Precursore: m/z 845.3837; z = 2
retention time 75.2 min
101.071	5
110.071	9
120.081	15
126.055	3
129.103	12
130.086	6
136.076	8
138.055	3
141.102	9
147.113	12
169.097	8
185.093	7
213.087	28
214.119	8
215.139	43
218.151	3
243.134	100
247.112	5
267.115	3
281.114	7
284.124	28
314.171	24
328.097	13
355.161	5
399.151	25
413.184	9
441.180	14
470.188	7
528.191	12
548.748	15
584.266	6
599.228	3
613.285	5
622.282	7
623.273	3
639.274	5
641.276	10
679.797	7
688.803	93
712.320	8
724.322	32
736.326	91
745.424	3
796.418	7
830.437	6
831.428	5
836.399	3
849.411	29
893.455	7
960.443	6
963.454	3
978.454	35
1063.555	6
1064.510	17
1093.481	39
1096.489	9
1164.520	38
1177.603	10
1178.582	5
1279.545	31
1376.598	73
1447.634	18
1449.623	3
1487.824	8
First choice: LEAPDADELPRSDFD, confident
Mods: none | Cleavages seen: 10 of 14 | Taxon: Mus musculus | Precursor neutral mass: 1688.753 Da | Order not shown by the fragments: L1-E2, R11-D13, F14-D15
Annotated peaks:
  243.134 b2
  688.803 y12^2+
  736.326 y6
  1376.598 y12
  215.139 a2
  1093.481 y9
  1164.520 y10
  978.454 y8
  724.322 y13^2+
  1279.545 y11
  849.411 y7
  213.087 internal PD
  284.124 internal APD
  399.151 internal PDAD
  314.171 b3
  1447.634 y13
  120.081 imm(F)
  528.191 internal PDADE
  641.276 internal PDADEL
  141.102 internal AP-CO
  169.097 internal AP
  712.320 b7
  185.093 internal PD-CO
  679.797 y12-H2O^2+
  281.114 y2
  960.443 y8-H2O
  355.161 internal APDA
  639.274 y5

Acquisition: The material is from Mus musculus. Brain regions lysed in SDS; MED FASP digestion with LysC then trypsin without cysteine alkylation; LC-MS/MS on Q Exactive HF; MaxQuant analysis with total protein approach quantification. Cleavage enzyme: trypsin. How were the spectra acquired? On Q Exactive HF, using HCD.